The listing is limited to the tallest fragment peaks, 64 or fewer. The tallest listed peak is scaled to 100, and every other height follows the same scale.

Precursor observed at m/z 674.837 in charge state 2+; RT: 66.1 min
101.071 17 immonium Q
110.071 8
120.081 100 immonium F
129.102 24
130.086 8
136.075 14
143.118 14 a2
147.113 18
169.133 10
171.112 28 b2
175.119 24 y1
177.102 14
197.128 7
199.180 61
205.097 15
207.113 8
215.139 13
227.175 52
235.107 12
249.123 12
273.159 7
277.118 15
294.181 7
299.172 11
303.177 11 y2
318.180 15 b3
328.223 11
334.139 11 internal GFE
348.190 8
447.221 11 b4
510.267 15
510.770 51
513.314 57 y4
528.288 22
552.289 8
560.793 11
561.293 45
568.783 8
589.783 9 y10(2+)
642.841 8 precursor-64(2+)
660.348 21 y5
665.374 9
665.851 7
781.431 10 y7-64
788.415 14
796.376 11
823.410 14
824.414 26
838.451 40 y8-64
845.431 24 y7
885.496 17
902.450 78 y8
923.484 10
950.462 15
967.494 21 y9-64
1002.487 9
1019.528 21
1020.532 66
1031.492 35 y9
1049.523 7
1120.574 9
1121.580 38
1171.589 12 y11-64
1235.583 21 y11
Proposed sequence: IGFEGGQM[Oxidation]PLQR [more likely than not] or IGFEGGQM[Oxidation]PIQR [less likely]
Neutral mass: 1347.659 Da

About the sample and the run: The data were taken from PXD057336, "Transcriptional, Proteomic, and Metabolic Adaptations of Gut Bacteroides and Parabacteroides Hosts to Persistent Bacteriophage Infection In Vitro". Protease for the digest: trypsin. Fragmentation by HCD; spectra measured on Orbitrap Exploris 480.